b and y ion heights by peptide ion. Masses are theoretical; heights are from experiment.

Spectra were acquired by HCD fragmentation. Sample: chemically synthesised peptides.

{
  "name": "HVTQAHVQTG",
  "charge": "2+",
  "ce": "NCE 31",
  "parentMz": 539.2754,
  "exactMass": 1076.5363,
  "mass": [237.135, 337.672, 387.206, 451.236, 537.278, 674.337, 841.416],
  "i": [59, 100, 43, 35, 51, 62, 44],
  "assignment": ["b2", "b6^2", "b7^2", "b8^2", "b5", "b6", "y8"]
}

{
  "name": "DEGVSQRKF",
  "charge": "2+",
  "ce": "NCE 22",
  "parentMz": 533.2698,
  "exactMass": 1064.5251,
  "mass": [166.086, 245.077, 294.181, 302.098, 333.190, 382.724, 401.167, 411.235, 450.282, 450.730, 475.756, 488.199, 578.341, 665.373, 764.441, 772.358, 821.463],
  "i": [4, 26, 3, 39, 3, 5, 19, 74, 5, 17, 100, 3, 9, 68, 6, 4, 26],
  "assignment": ["y1", "b2", "y2", "b3", "y5^2", "y6^2", "b4", "y7^2", "y3", "b8^2", "y8^2", "b5", "y4", "y5", "y6", "b7", "y7"]
}

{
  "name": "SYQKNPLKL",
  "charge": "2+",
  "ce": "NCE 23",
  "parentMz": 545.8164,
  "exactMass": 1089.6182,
  "mass": [132.102, 251.103, 260.197, 359.680, 379.161, 420.769, 470.334, 480.269, 502.300, 507.256, 584.377, 621.299, 712.472, 718.352, 831.436, 840.530],
  "i": [3, 26, 44, 9, 14, 19, 21, 28, 10, 10, 22, 27, 26, 4, 100, 30],
  "assignment": ["y1", "b2", "y2", "b6^2", "b3", "y7^2", "y4", "b8^2", "y8^2", "b4", "y5", "b5", "y6", "b6", "b7", "y7"]
}

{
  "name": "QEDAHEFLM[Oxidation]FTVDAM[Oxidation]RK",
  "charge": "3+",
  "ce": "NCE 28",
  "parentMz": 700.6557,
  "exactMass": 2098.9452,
  "mass": [147.113, 261.147, 418.718, 429.175, 492.253, 521.286, 559.235, 622.312, 636.313, 735.382, 760.368, 828.897, 836.429, 864.416, 921.929, 983.498],
  "i": [62, 18, 24, 15, 21, 28, 24, 15, 100, 64, 27, 15, 64, 46, 35, 47],
  "assignment": ["y1", "y4^2", "y7^2", "b7^2", "y8^2", "y4", "b9^2", "y10^2", "y5", "y6", "y12^2", "y13^2", "y7", "y14^2", "y15^2", "y8"]
}

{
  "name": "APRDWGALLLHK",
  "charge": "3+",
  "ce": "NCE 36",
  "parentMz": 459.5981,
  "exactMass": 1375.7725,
  "mass": [147.113, 169.097, 220.616, 255.674, 284.172, 312.216, 313.656, 325.198, 342.167, 347.734, 377.685, 397.256, 440.225, 510.340, 604.849, 623.424, 626.305, 653.375, 683.326, 694.461, 754.363, 867.447, 980.531, 1093.615],
  "i": [15, 1, 1, 4, 95, 5, 1, 6, 12, 1, 3, 47, 32, 51, 2, 28, 9, 9, 100, 8, 79, 15, 4, 2],
  "assignment": ["y1", "b2", "b4^2", "y4^2", "y2", "y5^2", "b5^2", "b3", "b6^2", "y6^2", "b7^2", "y3", "b4", "y4", "y10^2", "y5", "b5", "y11^2", "b6", "y6", "b7", "b8", "b9", "b10"]
}